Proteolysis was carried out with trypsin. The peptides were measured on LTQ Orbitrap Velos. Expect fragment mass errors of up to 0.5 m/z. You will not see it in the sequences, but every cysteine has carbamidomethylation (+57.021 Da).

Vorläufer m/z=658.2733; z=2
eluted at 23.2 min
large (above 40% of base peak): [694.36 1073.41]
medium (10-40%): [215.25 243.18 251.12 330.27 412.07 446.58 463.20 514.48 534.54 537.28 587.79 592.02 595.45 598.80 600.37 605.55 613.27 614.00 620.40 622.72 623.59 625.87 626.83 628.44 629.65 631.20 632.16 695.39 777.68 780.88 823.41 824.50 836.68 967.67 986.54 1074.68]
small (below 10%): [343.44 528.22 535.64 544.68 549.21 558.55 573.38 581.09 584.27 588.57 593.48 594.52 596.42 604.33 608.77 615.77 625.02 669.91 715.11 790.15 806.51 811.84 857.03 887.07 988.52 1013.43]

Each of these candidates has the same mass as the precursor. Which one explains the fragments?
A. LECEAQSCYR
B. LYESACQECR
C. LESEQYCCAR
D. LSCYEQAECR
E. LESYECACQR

E
Matched b and y ions stand at 3 for A, 3 for B, 6 for C, 3 for D and 12 for E.

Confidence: 99%
Peaks accounted for: 215.25 [a2] | 243.18 [b2] | 330.27 [b3] | 463.20 [y3] | 534.54 [y4] | 535.64 [y4 M+1] | 537.28 [y8^2+] | 604.33 [b5-H2O] | 694.36 [y5] | 695.39 [y5 M+1] | 806.51 [y6-NH3] | 823.41 [y6] | 824.50 [y6 M+1] | 986.54 [y7] | 1013.43 [b8] | 1073.41 [y8]